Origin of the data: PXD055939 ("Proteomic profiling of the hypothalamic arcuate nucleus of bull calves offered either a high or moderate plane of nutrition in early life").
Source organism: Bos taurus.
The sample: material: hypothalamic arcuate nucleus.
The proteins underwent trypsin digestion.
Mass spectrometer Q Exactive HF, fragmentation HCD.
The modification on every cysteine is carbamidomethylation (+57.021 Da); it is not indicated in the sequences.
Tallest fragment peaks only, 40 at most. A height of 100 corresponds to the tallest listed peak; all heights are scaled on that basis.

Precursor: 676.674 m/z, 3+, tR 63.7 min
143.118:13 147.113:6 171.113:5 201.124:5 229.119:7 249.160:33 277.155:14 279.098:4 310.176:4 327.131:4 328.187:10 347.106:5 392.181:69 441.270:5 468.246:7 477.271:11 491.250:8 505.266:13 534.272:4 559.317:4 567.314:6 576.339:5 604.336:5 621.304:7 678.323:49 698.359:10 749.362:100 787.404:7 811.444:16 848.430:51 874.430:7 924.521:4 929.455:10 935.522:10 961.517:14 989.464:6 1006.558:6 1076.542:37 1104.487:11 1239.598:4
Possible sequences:
#1 GIAGRQDILDDSGYVSAYK (very strong)
Backbone bonds with an ion: 11 of 18
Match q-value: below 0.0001
Taxon: Bos taurus
Stretches of unproven order: G1-I2, A3-D7, G13-Y14, S16-A17
Marked peaks:
a2 143.118
y1 147.113
b2 171.113
y2 310.176
y4 468.246
y5 567.314
b7 698.359
y7 787.404
b8 811.444
y8 874.430
b9 924.521
y17(2+) 929.455
y9 989.464
y10 1104.487